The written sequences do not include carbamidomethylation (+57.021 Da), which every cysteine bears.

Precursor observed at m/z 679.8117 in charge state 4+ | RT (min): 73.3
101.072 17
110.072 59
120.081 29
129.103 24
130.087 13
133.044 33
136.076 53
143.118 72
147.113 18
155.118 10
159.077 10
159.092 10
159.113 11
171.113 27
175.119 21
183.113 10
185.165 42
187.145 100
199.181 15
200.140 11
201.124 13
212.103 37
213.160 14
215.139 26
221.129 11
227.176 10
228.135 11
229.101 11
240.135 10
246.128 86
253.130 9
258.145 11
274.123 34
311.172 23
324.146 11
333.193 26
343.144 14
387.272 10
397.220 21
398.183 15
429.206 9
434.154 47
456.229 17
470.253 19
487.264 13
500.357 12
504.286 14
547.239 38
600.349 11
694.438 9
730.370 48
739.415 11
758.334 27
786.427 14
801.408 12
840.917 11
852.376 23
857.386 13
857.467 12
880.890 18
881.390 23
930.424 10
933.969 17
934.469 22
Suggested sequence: CLCLPNVVGPK(+114.04)CDQCAPYHWK
Probability: 99%
Molecular formula: C117H178N34O33S4
Precursor error: -0.1 ppm
Bond coverage: 12 of 20
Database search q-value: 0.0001
Protein: Laminin subunit beta-3 (LAMB3, Q13751)
Location: 451-471
Labelled peaks: 147.113 = y1 +K, 333.193 = y2 +W, 470.253 = y3 +H, 730.370 = y5 +PY, 801.408 = y6 +A, 852.376 = y12²⁺, 880.890 = y13²⁺ +G, 930.424 = y14²⁺ +V, 274.123 = b2 +CL, 434.154 = b3 +C, 547.239 = b4 +L, 758.334 = b6 +PN, 129.103 = y1-H2O, 130.087 = y1-NH3, 133.044 = a1, 246.128 = a2, 212.103 = internal-PN, 311.172 = internal-PNV, 324.146 = internal-HW, 397.220 = internal-GPK(+114.04), 398.183 = internal-PYH, 101.072 = imm. Q, 110.072 = imm. H, 136.076 = imm. Y, 159.092 = imm. W, 881.390 = y13²⁺ iso1

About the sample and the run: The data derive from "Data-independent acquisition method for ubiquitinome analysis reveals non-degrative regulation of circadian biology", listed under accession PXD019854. Organism: Homo sapiens. Recorded for this sample: strain: U2OS; material: cells; treatment: MG132 (proteasome inhibitor); dose: 10 µM; time: 4 h; medium: DMEM with 10% fetal bovine serum; extract: diGly (K-ε-GG) antibody enrichment; fraction: pool P1. Protease used: trypsin. The fragmentation method was HCD, and the measurements were made on Q Exactive.